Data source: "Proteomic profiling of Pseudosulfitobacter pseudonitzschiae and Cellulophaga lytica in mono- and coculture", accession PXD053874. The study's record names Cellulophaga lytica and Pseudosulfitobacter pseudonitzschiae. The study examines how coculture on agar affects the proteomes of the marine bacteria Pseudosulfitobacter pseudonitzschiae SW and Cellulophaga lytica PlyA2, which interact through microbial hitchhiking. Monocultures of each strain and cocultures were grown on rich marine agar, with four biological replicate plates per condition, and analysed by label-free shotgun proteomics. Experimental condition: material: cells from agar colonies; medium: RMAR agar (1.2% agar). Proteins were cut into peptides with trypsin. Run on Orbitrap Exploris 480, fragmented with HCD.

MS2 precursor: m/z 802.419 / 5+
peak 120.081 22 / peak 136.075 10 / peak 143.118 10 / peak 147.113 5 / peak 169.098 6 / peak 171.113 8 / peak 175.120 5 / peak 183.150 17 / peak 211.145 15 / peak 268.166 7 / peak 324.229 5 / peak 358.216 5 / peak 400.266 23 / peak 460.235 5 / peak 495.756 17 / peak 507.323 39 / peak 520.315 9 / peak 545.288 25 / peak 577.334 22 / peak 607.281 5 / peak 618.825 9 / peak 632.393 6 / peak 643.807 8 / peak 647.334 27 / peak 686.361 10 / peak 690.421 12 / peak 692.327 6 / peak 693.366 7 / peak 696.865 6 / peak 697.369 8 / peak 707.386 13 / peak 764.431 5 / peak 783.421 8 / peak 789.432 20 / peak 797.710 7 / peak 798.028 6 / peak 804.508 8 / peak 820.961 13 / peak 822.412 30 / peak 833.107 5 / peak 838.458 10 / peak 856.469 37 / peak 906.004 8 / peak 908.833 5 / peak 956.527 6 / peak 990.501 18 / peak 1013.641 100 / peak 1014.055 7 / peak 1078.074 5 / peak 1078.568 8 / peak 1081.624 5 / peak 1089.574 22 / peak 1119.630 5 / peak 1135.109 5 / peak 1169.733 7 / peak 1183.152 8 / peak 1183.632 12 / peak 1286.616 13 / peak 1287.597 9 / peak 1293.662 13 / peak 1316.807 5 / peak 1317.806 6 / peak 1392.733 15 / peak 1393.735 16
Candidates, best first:
1) GLLGSQHYTDVDPIFPLENTVANLNIDMVGRIDPKR, fairly confident, 90%
Mods: none; Formula: C177H283N49O55S; Bond coverage: 13 of 35; Protein's organism: Cellulophaga lytica; Measured neutral mass: 4007.059 Da; Order not shown by the fragments: G1-L2, L3-H7, Y8-D12, I14-F15, P16-L17, E18-N19, N23-L24, N25-D33, P34-K35
Assigned peaks:
peak 120.081 22 Imm-F / peak 136.075 10 Imm-Y / peak 143.118 10 a2 / peak 147.113 5 n/a / peak 169.098 6 n/a / peak 171.113 8 b2 / peak 175.120 5 y1 / peak 183.150 17 n/a / peak 211.145 15 n/a / peak 268.166 7 n/a / peak 324.229 5 n/a / peak 358.216 5 internal-PIF / peak 400.266 23 y3 / peak 460.235 5 n/a / peak 495.756 17 n/a / peak 507.323 39 n/a / peak 520.315 9 n/a / peak 545.288 25 n/a / peak 577.334 22 n/a / peak 607.281 5 n/a / peak 618.825 9 n/a / peak 632.393 6 n/a / peak 643.807 8 b12^2 / peak 647.334 27 n/a / peak 686.361 10 n/a / peak 690.421 12 n/a / peak 692.327 6 b13^2 / peak 693.366 7 b7 / peak 696.865 6 n/a / peak 697.369 8 n/a / peak 707.386 13 y12^2 / peak 764.431 5 n/a / peak 783.421 8 n/a / peak 789.432 20 n/a / peak 797.710 7 n/a / peak 798.028 6 n/a / peak 804.508 8 n/a / peak 820.961 13 y14^2 / peak 822.412 30 b15^2 / peak 833.107 5 n/a / peak 838.458 10 n/a / peak 856.469 37 y15^2 / peak 906.004 8 y16^2 / peak 908.833 5 n/a / peak 956.527 6 y17^2 / peak 990.501 18 n/a / peak 1013.641 100 n/a / peak 1014.055 7 n/a / peak 1078.074 5 y19^2 / peak 1078.568 8 y19^2+i / peak 1081.624 5 n/a / peak 1089.574 22 n/a / peak 1119.630 5 n/a / peak 1135.109 5 n/a / peak 1169.733 7 n/a / peak 1183.152 8 y21^2 / peak 1183.632 12 n/a / peak 1286.616 13 b12 / peak 1287.597 9 n/a / peak 1293.662 13 n/a / peak 1316.807 5 n/a / peak 1317.806 6 n/a / peak 1392.733 15 n/a / peak 1393.735 16 n/a
Likely also present: GGLHNTLEPAVFGVPILIGPIYK/3 at m/z 802.46, with 147.113 y1; 520.315 y4; 577.334 y5; 690.421 y6; 990.501 b10; 1013.641 y9; 1089.574 b11; 1169.733 y11; 1293.662 b13; 1316.807 y12; 1392.733 b14